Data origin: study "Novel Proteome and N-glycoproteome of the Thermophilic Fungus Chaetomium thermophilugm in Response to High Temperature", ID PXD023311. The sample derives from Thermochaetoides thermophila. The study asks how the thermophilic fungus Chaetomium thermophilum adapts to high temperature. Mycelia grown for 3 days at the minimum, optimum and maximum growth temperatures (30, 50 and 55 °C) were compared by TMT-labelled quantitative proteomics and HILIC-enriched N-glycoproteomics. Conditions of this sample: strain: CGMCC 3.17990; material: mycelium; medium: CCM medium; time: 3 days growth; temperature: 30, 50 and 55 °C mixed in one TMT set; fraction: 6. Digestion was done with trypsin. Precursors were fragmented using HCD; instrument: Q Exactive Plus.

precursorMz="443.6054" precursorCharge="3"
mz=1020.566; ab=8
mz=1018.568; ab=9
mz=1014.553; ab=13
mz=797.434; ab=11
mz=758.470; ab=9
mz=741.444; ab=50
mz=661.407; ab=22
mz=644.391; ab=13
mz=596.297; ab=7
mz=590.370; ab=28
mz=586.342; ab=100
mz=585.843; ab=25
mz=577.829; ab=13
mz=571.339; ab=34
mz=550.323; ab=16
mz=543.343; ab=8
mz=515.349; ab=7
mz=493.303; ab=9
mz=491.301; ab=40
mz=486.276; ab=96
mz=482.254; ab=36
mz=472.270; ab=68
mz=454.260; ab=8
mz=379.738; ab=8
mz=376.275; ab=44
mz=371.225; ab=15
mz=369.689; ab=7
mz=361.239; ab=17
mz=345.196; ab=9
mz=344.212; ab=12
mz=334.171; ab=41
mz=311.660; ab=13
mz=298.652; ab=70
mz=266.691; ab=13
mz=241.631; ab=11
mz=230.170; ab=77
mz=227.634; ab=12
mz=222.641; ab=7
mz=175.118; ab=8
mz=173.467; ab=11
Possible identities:
* (tmt)-NQVPERK(tmt): 99%
Precursor error: -2.6 ppm | Explained intensity: 38% | Protein match: Cytochrome c oxidase subunit 4, mitochondrial (CTHT_0072400, G0SFW7) | Precursor neutral mass: 1327.794 Da
Annotation:
mz=1020.566; ab=8; assignment=?
mz=1018.568; ab=9; assignment=?
mz=1014.553; ab=13; assignment=?
mz=797.434; ab=11; assignment=b5
mz=758.470; ab=9; assignment=y4
mz=741.444; ab=50; assignment=y4-NH3
mz=661.407; ab=22; assignment=?
mz=644.391; ab=13; assignment=y3-NH3
mz=596.297; ab=7; assignment=?
mz=590.370; ab=28; assignment=?
mz=586.342; ab=100; assignment=?
mz=585.843; ab=25; assignment=?
mz=577.829; ab=13; assignment=?
mz=571.339; ab=34; assignment=b3
mz=550.323; ab=16; assignment=?
mz=543.343; ab=8; assignment=a3
mz=515.349; ab=7; assignment=y2-NH3
mz=493.303; ab=9; assignment=y6++
mz=491.301; ab=40; assignment=?
mz=486.276; ab=96; assignment=?
mz=482.254; ab=36; assignment=?
mz=472.270; ab=68; assignment=b2
mz=454.260; ab=8; assignment=b2-H2O
mz=379.738; ab=8; assignment=y4++
mz=376.275; ab=44; assignment=y1
mz=371.225; ab=15; assignment=y4-NH3++
mz=369.689; ab=7; assignment=?
mz=361.239; ab=17; assignment=?
mz=345.196; ab=9; assignment=?
mz=344.212; ab=12; assignment=b1
mz=334.171; ab=41; assignment=?
mz=311.660; ab=13; assignment=?
mz=298.652; ab=70; assignment=?
mz=266.691; ab=13; assignment=y2++
mz=241.631; ab=11; assignment=?
mz=230.170; ab=77; assignment=tag ion
mz=227.634; ab=12; assignment=?
mz=222.641; ab=7; assignment=?
mz=175.118; ab=8; assignment=?
mz=173.467; ab=11; assignment=?